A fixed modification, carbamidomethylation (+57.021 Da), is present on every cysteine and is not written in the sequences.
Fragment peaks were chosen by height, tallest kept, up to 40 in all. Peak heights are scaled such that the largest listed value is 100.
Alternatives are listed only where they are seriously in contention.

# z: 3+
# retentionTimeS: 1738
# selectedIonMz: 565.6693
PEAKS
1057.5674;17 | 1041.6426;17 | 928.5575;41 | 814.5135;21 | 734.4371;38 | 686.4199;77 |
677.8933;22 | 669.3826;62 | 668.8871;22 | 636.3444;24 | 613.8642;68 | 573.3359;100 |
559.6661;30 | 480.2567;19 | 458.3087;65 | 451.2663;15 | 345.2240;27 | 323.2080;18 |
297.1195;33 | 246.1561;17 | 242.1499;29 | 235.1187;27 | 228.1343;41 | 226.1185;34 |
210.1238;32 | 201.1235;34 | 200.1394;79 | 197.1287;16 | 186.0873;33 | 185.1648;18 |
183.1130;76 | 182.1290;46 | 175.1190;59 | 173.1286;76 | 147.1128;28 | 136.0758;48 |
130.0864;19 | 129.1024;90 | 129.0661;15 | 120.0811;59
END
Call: QVIQGQLNKLDIVAR, 99%
Theoretical neutral mass: 1693.9839 Da; Precursor error: +1.3 ppm; Explained intensity: 55%; Backbone bonds with an ion: 12 of 14; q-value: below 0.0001; Observed mass: 1693.986 Da; Order not fixed by the main ion series: Q1-V2, G5-Q6
Peak identities:
- y1, 175.1190
- QG internal, 186.0873
- a2, 200.1394
- b2-18, 210.1238
- b2, 228.1343
- IQ internal, 242.1499
- y2, 246.1561
- b3-18, 323.2080
- y3, 345.2240
- b4-18, 451.2663
- y4, 458.3087
- prec-18^3, 559.6661
- y5, 573.3359
- y11^2, 613.8642
- b6-18, 636.3444
- y12-18^2, 668.8871
- y12^2, 677.8933
- y6, 686.4199
- y13^2, 734.4371
- y7, 814.5135
- y8, 928.5575
- y9, 1041.6426

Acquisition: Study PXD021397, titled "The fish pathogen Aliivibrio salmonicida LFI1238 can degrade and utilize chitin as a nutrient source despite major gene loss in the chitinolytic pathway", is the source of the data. Organism of origin: Aliivibrio salmonicida LFI1238. Sample details: strain: LFI1238; medium: minimal medium with 1% beta-chitin as sole carbon source; time: mid-exponential phase. Enzyme used for proteolysis: trypsin. Acquired on Q Exactive with HCD.